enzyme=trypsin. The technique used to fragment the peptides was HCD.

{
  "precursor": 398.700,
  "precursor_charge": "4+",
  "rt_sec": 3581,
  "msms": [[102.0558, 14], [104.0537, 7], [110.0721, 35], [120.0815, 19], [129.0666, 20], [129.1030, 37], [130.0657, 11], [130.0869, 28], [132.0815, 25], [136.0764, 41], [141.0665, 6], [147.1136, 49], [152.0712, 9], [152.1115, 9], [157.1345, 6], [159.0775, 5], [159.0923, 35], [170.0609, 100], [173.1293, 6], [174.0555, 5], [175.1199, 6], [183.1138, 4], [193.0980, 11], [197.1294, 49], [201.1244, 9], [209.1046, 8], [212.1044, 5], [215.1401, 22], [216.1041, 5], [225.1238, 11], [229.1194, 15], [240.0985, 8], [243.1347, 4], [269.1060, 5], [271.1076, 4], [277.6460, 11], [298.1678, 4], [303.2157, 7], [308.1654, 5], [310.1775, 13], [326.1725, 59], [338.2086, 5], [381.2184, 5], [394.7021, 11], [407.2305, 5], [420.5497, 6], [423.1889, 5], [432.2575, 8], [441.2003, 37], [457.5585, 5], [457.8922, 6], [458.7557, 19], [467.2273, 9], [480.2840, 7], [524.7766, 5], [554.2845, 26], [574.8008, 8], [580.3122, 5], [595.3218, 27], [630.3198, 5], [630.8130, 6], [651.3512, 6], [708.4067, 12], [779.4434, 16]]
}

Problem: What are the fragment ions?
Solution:
m/z 147.1136: y1
m/z 303.2157: y2
m/z 152.1115: y2(2+)
m/z 432.2575: y3
m/z 595.3218: y4
m/z 298.1678: y4(2+)
m/z 708.4067: y5
m/z 779.4434: y6
m/z 458.7557: y7(2+)
m/z 574.8008: y9(2+)
m/z 129.1030: y1-18
m/z 130.0869: y1-17
m/z 381.2184: y6-18(2+)
m/z 630.3198: y10-17(2+)
m/z 102.0558: imm(E)
m/z 104.0537: imm(M)
m/z 110.0721: imm(H)
m/z 136.0764: imm(Y)
m/z 159.0923: imm(W)

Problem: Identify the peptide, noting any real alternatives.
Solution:
- WEQTMHAIYERK (99%)

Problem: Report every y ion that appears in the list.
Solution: y1, y2, y3, y4, y5, y6, y7 and y9.

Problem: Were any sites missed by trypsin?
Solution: The chain stayed uncut after R11, which makes 1.

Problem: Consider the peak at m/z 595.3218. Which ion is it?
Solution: Peak at m/z 595.3218, assigned y4: the last 4 residues (YERK), charge 1+.

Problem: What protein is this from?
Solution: Malonyl-CoA-acyl carrier protein transacylase, mitochondrial (MCAT, Q8IVS2), residues 326 to 337.